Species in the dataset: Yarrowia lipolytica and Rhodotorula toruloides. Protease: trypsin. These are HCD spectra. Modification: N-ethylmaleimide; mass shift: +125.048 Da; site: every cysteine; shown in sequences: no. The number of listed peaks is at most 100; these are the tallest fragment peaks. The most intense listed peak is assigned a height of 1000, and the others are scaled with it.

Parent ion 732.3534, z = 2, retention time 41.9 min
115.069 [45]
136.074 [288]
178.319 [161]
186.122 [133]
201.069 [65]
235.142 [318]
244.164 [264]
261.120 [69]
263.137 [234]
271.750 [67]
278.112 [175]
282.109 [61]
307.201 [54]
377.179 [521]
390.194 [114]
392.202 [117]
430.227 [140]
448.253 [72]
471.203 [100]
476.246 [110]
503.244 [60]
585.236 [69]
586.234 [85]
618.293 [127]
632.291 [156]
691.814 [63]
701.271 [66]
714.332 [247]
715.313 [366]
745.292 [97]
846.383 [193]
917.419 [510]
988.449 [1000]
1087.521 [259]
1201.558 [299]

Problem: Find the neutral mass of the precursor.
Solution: (m/z − 1.00728) × 2 = 1462.692 Da.

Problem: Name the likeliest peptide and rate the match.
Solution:
1) VYNVAADVSDGEPK (confidence 0.99)

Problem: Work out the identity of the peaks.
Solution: y10 988.449; b3 377.179; y9 917.419; a2 235.142; y12 1201.558; Y immonium 136.074; y2 244.164; y11 1087.521; y7-17 714.332; b2 263.137; y8 846.383; internal YN 278.112; y6 632.291; y4 430.227; b4 476.246; a4 448.253

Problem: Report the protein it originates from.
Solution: Ran-specific GTPase-activating protein (Rt10032_c01g0061, A0A511K989, Rhodotorula toruloides), residues 112 to 125 (shared; other genes: 1).

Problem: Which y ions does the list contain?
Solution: y2, y4, y6, y8, y9, y10, y11 and y12.